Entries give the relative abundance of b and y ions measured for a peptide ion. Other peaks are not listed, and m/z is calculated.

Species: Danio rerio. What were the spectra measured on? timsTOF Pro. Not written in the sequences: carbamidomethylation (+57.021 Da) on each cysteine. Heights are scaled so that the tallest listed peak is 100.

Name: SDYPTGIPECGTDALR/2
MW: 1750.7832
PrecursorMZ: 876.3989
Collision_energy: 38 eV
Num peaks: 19
359.240 10 y3
366.130 20 b3
463.182 7 b4
474.267 6 y4
564.230 5 b5
575.315 8 y5
621.251 25 b6
632.336 8 y6
734.336 100 b7
792.367 2 y7
831.388 3 b8
921.409 4 y8
1018.462 51 y9
1120.462 10 b10
1131.546 10 y10
1188.568 6 y11
1289.615 5 y12
1386.668 3 y13
1464.595 13 b14

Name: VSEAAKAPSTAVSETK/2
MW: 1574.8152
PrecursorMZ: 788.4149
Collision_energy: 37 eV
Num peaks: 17
248.160 29 y2
316.150 55 b3
387.187 35 b4
458.225 8 b5
464.235 42 y4
563.304 45 y5
586.320 18 b6
634.341 6 y6
657.357 79 b7
754.409 6 b8
822.420 23 y8
919.473 100 y9
990.510 27 y10
1118.605 15 y11
1189.642 7 y12
1328.669 6 b14
1389.722 6 y14

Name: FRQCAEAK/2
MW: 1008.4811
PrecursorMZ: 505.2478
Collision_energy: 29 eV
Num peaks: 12
218.150 16 y2
304.177 45 b2
347.193 72 y3
418.230 31 y4
432.235 20 b3
578.260 29 y5
592.266 25 b4
663.303 76 b5
706.319 29 y6
792.346 100 b6
862.420 18 y7
863.383 46 b7

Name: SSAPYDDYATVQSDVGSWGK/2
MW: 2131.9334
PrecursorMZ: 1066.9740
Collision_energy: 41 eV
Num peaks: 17
204.134 96 y2
343.161 49 b4
390.214 87 y3
477.246 55 y4
506.225 53 b5
534.267 49 y5
621.251 68 b6
633.336 47 y6
748.362 17 y7
835.394 89 y8
899.342 36 b8
963.453 17 y9
970.379 38 b9
1062.521 17 y10
1071.427 100 b10
1163.569 42 y11
1298.554 42 b12

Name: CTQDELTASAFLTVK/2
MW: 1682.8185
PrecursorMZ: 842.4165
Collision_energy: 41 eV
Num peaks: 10
262.086 43 b2
505.171 83 b4
634.214 53 b5
765.451 82 y7
836.488 15 y8
848.345 92 b7
919.383 50 b8
937.535 52 y9
1050.619 53 y10
1294.689 100 y12

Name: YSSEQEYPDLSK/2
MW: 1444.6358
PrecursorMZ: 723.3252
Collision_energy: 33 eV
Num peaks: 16
234.145 48 y2
251.103 28 b2
347.229 31 y3
462.256 19 y4
467.177 50 b4
559.309 100 y5
595.236 12 b5
722.372 100 y6
724.278 57 b6
851.415 49 y7
887.342 32 b7
979.473 31 y8
1099.422 25 b9
1108.516 54 y9
1195.548 13 y10
1282.580 9 y11

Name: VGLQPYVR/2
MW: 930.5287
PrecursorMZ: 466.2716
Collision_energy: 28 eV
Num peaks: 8
270.181 20 b3
274.187 18 y2
398.240 11 b4
437.251 21 y3
534.303 100 y4
662.362 50 y5
775.446 13 y6
832.468 24 y7

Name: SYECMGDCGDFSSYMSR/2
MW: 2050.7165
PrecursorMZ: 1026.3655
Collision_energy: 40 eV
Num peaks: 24
251.103 100 b2
262.151 71 y2
380.145 97 b3
393.191 35 y3
540.176 79 b4
556.255 74 y4
643.287 6 y5
671.216 15 b5
728.238 47 b6
730.319 51 y6
843.265 29 b7
877.387 59 y7
992.414 46 y8
1003.295 15 b8
1049.436 22 y9
1060.317 9 b9
1175.344 7 b10
1209.466 40 y10
1322.412 23 b11
1324.493 29 y11
1381.515 13 y12
1409.444 6 b12
1512.555 19 y13
1672.586 6 y14

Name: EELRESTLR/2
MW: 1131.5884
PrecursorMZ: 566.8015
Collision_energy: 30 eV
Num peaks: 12
259.092 68 b2
288.203 38 y2
389.251 36 y3
476.283 100 y4
528.278 50 b4
605.325 78 y5
657.320 65 b5
744.352 35 b6
761.426 46 y6
845.400 11 b7
874.510 31 y7
958.484 35 b8

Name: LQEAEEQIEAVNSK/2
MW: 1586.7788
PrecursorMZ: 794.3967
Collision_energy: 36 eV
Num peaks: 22
234.145 18 y2
242.150 35 b2
348.188 43 y3
371.193 51 b3
442.230 32 b4
447.256 27 y4
518.293 22 y5
571.272 60 b5
647.336 100 y6
700.315 27 b6
760.420 32 y7
828.373 20 b7
888.479 37 y8
941.457 5 b8
1017.521 24 y9
1070.500 7 b9
1141.537 6 b10
1146.564 3 y10
1217.601 10 y11
1240.606 3 b11
1346.643 12 y12
1354.649 12 b12